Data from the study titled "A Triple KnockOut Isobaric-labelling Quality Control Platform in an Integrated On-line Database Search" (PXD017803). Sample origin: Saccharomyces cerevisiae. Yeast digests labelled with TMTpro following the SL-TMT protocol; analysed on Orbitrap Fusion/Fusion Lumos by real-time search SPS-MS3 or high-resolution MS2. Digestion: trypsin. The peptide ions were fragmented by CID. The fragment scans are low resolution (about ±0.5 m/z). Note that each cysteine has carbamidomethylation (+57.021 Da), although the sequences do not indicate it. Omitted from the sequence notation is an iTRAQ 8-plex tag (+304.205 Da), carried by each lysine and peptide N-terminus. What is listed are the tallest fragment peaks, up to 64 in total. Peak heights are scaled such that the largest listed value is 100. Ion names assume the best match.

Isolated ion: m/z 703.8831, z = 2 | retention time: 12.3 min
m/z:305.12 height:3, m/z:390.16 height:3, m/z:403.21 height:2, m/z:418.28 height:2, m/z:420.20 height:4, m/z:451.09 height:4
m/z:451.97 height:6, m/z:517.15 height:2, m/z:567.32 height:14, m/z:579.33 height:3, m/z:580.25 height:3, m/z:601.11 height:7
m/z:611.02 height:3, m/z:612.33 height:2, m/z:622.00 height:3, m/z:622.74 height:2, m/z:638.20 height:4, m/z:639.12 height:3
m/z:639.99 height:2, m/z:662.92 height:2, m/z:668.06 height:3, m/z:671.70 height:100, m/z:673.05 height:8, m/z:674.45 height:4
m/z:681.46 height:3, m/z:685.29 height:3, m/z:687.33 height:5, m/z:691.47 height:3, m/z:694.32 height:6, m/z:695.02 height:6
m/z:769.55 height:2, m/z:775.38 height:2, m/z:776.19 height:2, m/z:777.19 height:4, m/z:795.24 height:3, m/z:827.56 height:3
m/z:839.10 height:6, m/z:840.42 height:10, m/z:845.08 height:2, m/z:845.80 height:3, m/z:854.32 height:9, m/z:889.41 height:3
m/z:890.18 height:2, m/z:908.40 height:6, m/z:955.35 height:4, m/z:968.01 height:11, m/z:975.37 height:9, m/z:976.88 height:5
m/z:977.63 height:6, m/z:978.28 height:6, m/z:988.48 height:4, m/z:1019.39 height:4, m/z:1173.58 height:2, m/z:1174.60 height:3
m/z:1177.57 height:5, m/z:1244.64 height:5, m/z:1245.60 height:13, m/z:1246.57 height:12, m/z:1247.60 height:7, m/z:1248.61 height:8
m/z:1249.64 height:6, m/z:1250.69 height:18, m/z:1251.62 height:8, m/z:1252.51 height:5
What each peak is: 840.42 [y5] | 955.35 [y6] | 567.32 [b2] | 638.20 [b3]
Interpretation: FDAM(+15.99)GNK (0.90)
Mass error: +2.2 ppm
Explained intensity: 8%
Residues whose order the peaks leave open: M4-K7